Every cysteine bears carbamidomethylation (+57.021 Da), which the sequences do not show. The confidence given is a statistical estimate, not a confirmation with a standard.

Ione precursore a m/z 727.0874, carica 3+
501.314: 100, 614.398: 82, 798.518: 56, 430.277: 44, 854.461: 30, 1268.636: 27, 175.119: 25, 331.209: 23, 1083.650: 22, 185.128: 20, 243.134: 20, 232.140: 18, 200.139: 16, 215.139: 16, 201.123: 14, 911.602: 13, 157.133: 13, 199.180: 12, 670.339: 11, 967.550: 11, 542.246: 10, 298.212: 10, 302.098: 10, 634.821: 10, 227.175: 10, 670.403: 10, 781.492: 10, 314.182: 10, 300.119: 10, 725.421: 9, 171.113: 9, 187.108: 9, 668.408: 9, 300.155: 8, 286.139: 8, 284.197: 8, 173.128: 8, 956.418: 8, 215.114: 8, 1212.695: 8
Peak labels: y1 +R 175.119 | y2 +G 232.140 | y3 +V 331.209 | y4 +V 430.277 | y5 +A 501.314 | y6 +I 614.398 | y8 +AL 798.518 | y9 +L 911.602 | y11 +GD 1083.650 | y12 +E 1212.695 | b2 +LA 185.128 | b7 725.421 | b8 +E 854.461 | b9 +L 967.550 | b12 +EGD 1268.636 | b12^2 634.821 | y2-17 215.114 | y3-17 314.182 | y8-17 781.492 | a2 157.133 | AV internal 171.113 | SI-28 internal 173.128 | LI-28 internal 199.180 | AK internal 200.139 | SI internal 201.123 | IE-28 internal 215.139 | LI internal 227.175 | IE internal 243.134 | IAV internal 284.197 | GDL internal 286.139 | LAL internal 298.212 | PDS internal 300.119 | LEG internal 300.155 | EGD internal 302.098 | PDSIE internal 542.246
Peptide: LAKPDSIELEGDLALIAVVGR (confidence 99%)
Modifications: none | Mass error: +6.6 ppm | Cleavages seen: 13 of 20 | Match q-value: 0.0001 | Observed mass: 2178.240 Da | Residues whose order the peaks leave open: L1-A2, K3-I7, G11-D12, A14-L15

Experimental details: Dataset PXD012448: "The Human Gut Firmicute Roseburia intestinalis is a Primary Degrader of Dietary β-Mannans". The sample derives from Roseburia intestinalis L1-82. Sample conditions: strain: L1-82; genome: PRJNA30005; medium: YCFA with 0.5% glucose; time: mid-exponential phase. enzyme=trypsin. The instrument was Q Exactive, and the fragmentation method was HCD.